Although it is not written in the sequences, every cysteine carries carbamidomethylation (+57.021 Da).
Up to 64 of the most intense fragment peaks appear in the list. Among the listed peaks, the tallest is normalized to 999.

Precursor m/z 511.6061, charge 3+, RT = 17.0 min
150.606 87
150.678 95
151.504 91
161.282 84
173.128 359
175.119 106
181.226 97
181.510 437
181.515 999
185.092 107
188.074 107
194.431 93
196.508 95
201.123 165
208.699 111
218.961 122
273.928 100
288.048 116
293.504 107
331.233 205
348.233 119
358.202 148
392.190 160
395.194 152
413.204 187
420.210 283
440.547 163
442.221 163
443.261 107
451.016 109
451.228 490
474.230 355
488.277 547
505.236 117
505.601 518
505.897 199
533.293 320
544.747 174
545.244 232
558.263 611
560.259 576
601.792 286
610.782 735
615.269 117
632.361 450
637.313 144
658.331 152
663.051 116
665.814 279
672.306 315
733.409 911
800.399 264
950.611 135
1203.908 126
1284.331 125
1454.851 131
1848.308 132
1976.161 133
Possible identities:
1. TGGRADNKTVSDLAK, confident
Modified residues: none | Molecular formula: C62H109N21O24 | Calculated mass: 1531.7954 Da | Mass error: +0.7 ppm | Intensity explained: 42% | From protein: GatB/YqeY domain-containing protein (CHLRE_02g116250v5, A0A2K3E3B5) | Position in protein: 172-186 | Species: Chlamydomonas reinhardtii | Observed mass: 1531.796 Da
Peak assignments:
- 201.123: y2-NH3
- 331.233: y3
- 358.202: y7-H2O^2
- 392.190: b8-NH3^2
- 442.221: b9-H2O^2
- 443.261: internal NKTV
- 451.228: b9^2
- 488.277: y9^2
- 505.601: p-H2O^3
- 533.293: y5
- 558.263: b6
- 601.792: b12^2
- 632.361: y6
- 658.331: b13^2
- 672.306: b7
- 733.409: y7
- 800.399: b8

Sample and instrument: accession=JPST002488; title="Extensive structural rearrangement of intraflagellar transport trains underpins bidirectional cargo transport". Derived from Chlamydomonas reinhardtii. Deciliated cilia cross-linked in situ with 1 mM DSSO, acetone precipitated, reduced, alkylated, digested with trypsin/LysC, C18 desalted, fractionated by Superdex 30 size exclusion chromatography; Orbitrap Eclipse LC-MS with FAIMS at several compensation voltages. Conditions of this sample: strain: CC-4422 (dhc1b-3, mt+); genotype: dhc1b-3 temperature-sensitive dynein-2 heavy chain mutant; material: cilia; treatment: 34 °C for 10 hours, in situ DSSO cross-linking; medium: Tris-acetate-phosphate (TAP); extract: DSSO cross-linked peptides, size exclusion chromatography fraction; fraction: SEC B12. Peptides were generated by digestion with trypsin. Instrument: Orbitrap Eclipse.